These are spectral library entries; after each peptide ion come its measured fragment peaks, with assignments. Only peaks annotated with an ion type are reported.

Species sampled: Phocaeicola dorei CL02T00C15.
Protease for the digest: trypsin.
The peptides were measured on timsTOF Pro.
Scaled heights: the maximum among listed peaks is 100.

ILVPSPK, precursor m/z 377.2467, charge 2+
227.136	3	y_2-NH3
227.174	18	b_2
244.166	52	y_2
310.214	2	int. LVP
313.184	3	y_3-H2O
331.198	25	y_3
410.242	18	y_4-H2O
428.249	96	y_4
509.306	7	y_5-H2O
527.319	100	y_5
640.400	40	y_6
Confidence: firm

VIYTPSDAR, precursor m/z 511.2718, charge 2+
246.155	12	y_2
273.140	6	y_5 2+
314.653	3	y_6-H2O 2+
376.225	8	b_3
448.216	4	y_4
527.263	5	y_5-H2O
528.238	3	y_5-NH3
545.267	87	y_5
628.299	4	y_6-H2O
646.314	48	y_6
758.383	3	b_7-H2O
791.359	6	y_7-H2O
809.377	100	y_7
Confidence: firm

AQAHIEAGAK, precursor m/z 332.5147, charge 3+
209.103	6	int. AH
218.149	6	y_2
275.171	22	y_3
322.188	8	int. AHI
329.147	7	int. EAGA
337.164	12	int. QAH
346.208	52	y_4
354.197	6	y_7-H2O 2+
362.180	6	int. HIE-H2O
363.200	55	y_7 2+
371.191	5	int. IEAG
380.194	15	int. HIE
398.722	12	y_8 2+
408.197	13	b_4
450.247	8	int. QAHI
451.229	24	int. AHIE
453.743	15	y_9-H2O 2+
454.235	37	y_9-NH3 2+
457.240	34	y_5-H2O
475.252	76	y_5
588.335	100	y_6
633.298	38	b_6-NH3
650.326	9	b_6
725.392	36	y_7
760.376	7	b_8-H2O
761.357	14	b_8-NH3
778.383	8	b_8
796.425	15	y_8
Confidence: firm

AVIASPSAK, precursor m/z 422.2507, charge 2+
272.138	4	y_6-NH3 2+
385.211	5	y_4-NH3
402.235	37	y_4
471.256	8	y_5-H2O
489.268	32	y_5
543.283	5	y_6-NH3
560.305	89	y_6
655.382	7	y_7-H2O
673.388	100	y_7
Confidence: firm

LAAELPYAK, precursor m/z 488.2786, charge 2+
332.158	6	int. PYA
357.214	4	a_4
364.186	4	y_3-NH3
385.209	10	b_4
478.265	88	y_4
503.248	4	int. ELPY
591.349	35	y_5
720.391	27	y_6
791.427	100	y_7
862.464	38	y_8
Confidence: firm